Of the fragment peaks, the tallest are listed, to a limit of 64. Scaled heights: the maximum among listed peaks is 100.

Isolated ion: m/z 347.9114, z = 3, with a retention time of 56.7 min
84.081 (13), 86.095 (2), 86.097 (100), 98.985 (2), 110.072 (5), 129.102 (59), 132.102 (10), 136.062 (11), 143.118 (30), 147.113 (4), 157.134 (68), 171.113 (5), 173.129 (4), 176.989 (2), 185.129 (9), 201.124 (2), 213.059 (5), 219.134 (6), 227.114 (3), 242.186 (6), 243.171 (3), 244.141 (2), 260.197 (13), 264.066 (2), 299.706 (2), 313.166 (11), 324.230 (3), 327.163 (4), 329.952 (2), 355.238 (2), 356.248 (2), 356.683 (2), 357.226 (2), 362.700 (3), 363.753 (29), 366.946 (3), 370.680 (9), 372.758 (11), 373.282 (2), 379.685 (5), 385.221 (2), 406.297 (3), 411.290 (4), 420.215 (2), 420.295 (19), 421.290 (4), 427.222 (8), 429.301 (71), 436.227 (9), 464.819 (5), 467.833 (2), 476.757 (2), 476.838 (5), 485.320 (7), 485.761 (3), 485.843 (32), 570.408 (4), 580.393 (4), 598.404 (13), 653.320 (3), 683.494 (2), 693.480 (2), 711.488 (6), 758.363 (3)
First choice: LSRLKLAIK, likely, 80%; alternatively ALSRLKLKL, unlikely, 5%
Another sequence also explains some of the peaks.
Observed mass: 1040.712 Da
Labelled peaks, taking the likeliest candidate:
ion	m/z
y_1	147.113
y_2	260.197
y_8++	464.819
b_2	201.124
b_3	357.226
b_5	598.404
b_5++	299.706
b_6	711.488
b_6++	356.248
y_1-H2O	129.102
y_2-H2O	242.186
y_2-NH3	243.171
b_5-H2O	580.393
b_6-H2O	693.480
a_2	173.129
a_5	570.408
a_6	683.494
int(SRLK)	485.320
immonium K-NH3	84.081
immonium L/I	86.097

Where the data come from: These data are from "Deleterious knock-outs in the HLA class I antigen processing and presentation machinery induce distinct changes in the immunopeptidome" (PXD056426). Source organism: Homo sapiens. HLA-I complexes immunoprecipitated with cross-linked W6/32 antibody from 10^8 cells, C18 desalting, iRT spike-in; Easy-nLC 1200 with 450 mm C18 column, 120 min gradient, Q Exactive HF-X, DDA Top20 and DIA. Sample conditions: strain: HAP1; material: cultured cells; extract: HLA class I immunopeptides (W6/32 immunoprecipitation). Take into account that no protease digestion was applied to these peptides. Precursors were fragmented using HCD.